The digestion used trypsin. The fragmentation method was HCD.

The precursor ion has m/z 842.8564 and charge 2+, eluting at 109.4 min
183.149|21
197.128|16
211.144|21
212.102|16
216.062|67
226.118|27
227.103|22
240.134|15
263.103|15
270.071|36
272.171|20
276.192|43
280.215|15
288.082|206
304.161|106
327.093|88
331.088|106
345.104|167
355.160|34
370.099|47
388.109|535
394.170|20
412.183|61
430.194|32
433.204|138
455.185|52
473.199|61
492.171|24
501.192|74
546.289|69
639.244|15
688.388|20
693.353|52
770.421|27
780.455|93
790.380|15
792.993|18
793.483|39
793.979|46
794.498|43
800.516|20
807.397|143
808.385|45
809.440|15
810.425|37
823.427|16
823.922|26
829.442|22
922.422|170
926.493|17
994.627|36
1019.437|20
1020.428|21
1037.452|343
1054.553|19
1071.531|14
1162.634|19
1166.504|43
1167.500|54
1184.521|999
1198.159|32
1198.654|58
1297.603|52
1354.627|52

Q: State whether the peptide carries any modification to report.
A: Yes, this peptide has carbamylation on the N-terminus.

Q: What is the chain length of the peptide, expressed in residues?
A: It contains 14 residues.

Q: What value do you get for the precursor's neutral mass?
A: That works out to 1683.698 Da: (m/z − 1.00728) × 2.

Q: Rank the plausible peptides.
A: (carb)-GDDGIFDDNFIEER (high, 99%)

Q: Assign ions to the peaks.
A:
- 1184.521: y9
- 388.109: b4
- 1037.452: y8
- 288.082: internal DDG
- 922.422: y7
- 345.104: internal DDN
- 807.397: y6
- 433.204: y3
- 304.161: y2
- 331.088: b3
- 501.192: b5
- 546.289: y4
- 216.062: b2
- 473.199: a5
- 1167.500: y9-NH3
- 1354.627: y11
- 693.353: y5
- 1297.603: y10
- 370.099: b4-H2O
- 1166.504: y9-H2O
- 492.171: internal FDDN
- 1020.428: y8-NH3
- 1019.437: y8-H2O
- 263.103: internal FD

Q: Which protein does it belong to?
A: Sorting nexin-3 (SNX3, O60493), residues 105 to 118.

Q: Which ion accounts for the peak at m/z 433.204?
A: The annotation at m/z 433.204 is y3, which stands for the last 3 residues (EER), charge 1+.